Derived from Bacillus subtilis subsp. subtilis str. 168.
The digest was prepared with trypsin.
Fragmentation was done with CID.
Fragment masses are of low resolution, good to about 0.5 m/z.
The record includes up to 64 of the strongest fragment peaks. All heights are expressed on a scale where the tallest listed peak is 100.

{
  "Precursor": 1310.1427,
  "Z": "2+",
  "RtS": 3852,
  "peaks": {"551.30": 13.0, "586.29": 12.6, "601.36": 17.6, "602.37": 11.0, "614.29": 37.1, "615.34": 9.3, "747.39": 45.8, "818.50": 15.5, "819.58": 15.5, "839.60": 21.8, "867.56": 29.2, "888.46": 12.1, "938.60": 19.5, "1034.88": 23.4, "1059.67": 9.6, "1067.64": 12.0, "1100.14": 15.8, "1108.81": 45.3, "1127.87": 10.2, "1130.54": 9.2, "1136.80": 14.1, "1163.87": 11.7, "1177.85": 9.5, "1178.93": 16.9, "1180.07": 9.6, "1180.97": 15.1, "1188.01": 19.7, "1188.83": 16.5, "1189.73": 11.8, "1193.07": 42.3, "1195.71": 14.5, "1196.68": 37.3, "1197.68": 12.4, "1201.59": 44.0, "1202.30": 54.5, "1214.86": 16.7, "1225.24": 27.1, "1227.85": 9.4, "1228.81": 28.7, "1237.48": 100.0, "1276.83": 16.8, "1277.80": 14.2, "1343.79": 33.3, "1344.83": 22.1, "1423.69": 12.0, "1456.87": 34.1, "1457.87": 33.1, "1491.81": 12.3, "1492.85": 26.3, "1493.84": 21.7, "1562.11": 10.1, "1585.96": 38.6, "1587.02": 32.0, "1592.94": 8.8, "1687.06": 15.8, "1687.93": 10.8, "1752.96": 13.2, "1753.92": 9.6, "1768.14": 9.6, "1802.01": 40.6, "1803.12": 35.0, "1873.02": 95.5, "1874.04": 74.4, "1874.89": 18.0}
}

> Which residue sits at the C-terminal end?
It is glutamine (Q).

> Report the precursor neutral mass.
The calculation (m/z − 1.00728) × 2 returns 2618.271 Da.

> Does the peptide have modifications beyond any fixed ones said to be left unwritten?
Modifications to report: none.

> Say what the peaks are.
y_4 at 551.30; b_5 at 614.29; b_5 iso1 at 615.34; y_6 at 747.39; y_7 at 818.50; a_8 at 839.60; b_8 at 867.56; b_9 at 938.60; b_10 at 1067.64; b_20(2+) at 1108.81; b_11 at 1196.68; b_11 iso1 at 1197.68; b_22(2+) at 1237.48; y_11 at 1276.83; y_11 iso1 at 1277.80; b_12 at 1343.79; b_12 iso1 at 1344.83; y_12 at 1423.69; b_13 at 1456.87; b_13 iso1 at 1457.87; b_14 at 1585.96; b_14 iso1 at 1587.02; b_15 at 1687.06; b_15 iso1 at 1687.93; y_15 at 1752.96; y_15 iso1 at 1753.92; b_16 at 1802.01; b_16 iso1 at 1803.12; b_17 at 1873.02; b_17 iso1 at 1874.04

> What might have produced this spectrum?
RSEQLPGVAEEFLETDAPVFWAQ
Probability: 99%

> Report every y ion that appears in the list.
y4, y6, y7, y11, y12 and y15.

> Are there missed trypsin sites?
1 (after R1).

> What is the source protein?
Uncharacterized protein YneT (yneT, Q45065), residues 80 to 102.

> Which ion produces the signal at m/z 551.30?
What appears at m/z 551.30 is y_4, namely the last 4 residues (FWAQ), charge 1+.